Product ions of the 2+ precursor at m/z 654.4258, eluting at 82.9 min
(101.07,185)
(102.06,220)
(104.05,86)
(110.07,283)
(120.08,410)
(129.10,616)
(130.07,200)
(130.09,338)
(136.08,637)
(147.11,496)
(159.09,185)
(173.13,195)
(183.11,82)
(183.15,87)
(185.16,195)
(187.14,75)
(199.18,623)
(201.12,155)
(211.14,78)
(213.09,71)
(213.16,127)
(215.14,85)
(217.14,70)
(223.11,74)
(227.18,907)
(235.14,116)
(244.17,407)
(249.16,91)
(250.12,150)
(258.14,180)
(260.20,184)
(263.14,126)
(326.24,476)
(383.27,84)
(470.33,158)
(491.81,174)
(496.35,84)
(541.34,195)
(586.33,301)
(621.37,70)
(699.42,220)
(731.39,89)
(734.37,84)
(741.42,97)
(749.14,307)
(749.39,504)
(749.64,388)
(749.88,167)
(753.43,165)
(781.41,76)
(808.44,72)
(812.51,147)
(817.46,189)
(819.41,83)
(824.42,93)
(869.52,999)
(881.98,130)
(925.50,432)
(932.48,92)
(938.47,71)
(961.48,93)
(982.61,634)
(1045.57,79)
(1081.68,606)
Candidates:
#1 IIVLGLLPRGEK 0.99
Modifications: none
Chemical formula: C61H110N16O15
Mass error: +2.6 ppm
Intensity explained: 52%
From protein: Platelet-activating factor acetylhydrolase IB subunit alpha2 (Pafah1b2, Q61206)
Protein positions: 134-145
Observed mass: 1306.837 Da
Order taken from the database: P8-E11
Identified fragments:
immonium E	102.06
y1-H2O	129.10
y1-NH3	130.09
y1	147.11
internal LP-CO	183.15
internal IV-CO	185.16
a2	199.18
internal LP	211.14
internal IV	213.16
b2	227.18
y2-H2O	258.14
b3	326.24
internal IVLG	383.27
y9++	491.81
b5	496.35
y10++	541.34
y5	586.33
y6	699.42
y7	812.51
y8	869.52
y9	982.61
y10	1081.68

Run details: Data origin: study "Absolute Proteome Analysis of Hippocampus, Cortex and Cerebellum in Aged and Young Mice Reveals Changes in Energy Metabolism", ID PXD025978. In terms of species, the sample is from Mus musculus. Sample conditions: strain: C57BL/10J; extract: SDS lysate, MED FASP LysC and trypsin digest. Digestion of the proteins employed trypsin. Measured on Q Exactive HF (HCD).